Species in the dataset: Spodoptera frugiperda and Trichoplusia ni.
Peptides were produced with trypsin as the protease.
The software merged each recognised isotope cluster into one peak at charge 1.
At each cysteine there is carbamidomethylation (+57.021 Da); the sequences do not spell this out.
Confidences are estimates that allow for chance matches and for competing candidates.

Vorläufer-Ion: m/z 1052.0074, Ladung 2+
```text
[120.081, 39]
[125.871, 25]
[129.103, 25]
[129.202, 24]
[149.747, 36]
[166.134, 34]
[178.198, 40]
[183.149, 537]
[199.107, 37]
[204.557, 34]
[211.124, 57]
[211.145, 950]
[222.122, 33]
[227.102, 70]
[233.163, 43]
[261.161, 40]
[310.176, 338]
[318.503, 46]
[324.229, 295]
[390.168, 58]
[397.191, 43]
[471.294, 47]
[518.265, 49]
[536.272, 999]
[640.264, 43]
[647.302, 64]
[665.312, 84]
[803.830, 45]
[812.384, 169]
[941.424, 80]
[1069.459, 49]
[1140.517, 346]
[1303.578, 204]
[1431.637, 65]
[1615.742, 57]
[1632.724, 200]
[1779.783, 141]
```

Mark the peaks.
310.176 [y2] | 536.272 [y4] | 665.312 [y5] | 812.384 [y6] | 941.424 [y7] | 1140.517 [y9] | 1303.578 [y10] | 1431.637 [y11] | 1632.724 [y13] | 1779.783 [y14] | 211.145 [b2] | 324.229 [b3] | 471.294 [b4] | 129.103 [y1-H2O] | 518.265 [y4-H2O] | 647.302 [y5-H2O] | 183.149 [a2] | 199.107 [EP-CO internal] | 227.102 [EP internal] | 233.163 [IF-CO internal] | 261.161 [IF internal] | 390.168 [PEY internal] | 120.081 [immonium F]

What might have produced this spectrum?
  PLIFSNQYAQEFEPEYK: 0.99

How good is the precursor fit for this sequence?
Referenced to the computed m/z of 1052.0071, the error is +0.3 ppm.

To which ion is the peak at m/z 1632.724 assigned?
The peak at m/z 1632.724 comes from y13, that is, the last 13 residues (SNQYAQEFEPEYK), charge 1+.